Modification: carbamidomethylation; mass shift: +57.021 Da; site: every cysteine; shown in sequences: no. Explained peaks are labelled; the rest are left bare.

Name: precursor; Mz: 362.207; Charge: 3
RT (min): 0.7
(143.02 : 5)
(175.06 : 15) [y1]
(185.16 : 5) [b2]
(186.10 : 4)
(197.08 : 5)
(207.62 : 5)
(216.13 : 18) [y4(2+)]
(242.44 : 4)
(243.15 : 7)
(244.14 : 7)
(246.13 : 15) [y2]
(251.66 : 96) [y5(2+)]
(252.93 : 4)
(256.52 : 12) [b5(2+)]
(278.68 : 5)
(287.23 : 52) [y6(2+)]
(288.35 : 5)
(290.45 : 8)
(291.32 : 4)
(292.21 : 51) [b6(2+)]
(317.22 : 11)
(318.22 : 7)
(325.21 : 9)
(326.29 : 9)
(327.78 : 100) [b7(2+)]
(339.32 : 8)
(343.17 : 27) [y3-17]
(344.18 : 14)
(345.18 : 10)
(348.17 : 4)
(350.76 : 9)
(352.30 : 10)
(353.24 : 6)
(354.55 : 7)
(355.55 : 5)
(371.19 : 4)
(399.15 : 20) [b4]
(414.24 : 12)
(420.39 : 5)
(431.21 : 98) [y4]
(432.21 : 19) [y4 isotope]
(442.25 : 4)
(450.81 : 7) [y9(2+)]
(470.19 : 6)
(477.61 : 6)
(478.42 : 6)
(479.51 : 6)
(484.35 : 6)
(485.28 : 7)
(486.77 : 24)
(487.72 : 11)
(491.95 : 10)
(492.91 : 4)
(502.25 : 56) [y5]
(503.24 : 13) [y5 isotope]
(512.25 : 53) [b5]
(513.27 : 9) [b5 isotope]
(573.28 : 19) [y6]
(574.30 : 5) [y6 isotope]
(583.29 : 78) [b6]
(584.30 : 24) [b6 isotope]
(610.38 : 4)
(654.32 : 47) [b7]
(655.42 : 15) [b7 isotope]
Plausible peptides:
1. LADVLAAANAR	0.99
Chemical formula: C46H81N15O15; Calculated mass: 1083.6037 Da; Matched intensity: 75%; Bond coverage: 7 of 10; Neutral mass: 1083.599 Da

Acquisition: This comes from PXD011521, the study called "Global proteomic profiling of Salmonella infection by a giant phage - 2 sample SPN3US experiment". The protein sample was treated with trypsin for digestion. The mass spectrometer used for acquisition was LTQ Orbitrap Velos. Fragment tolerance: 0.5 m/z.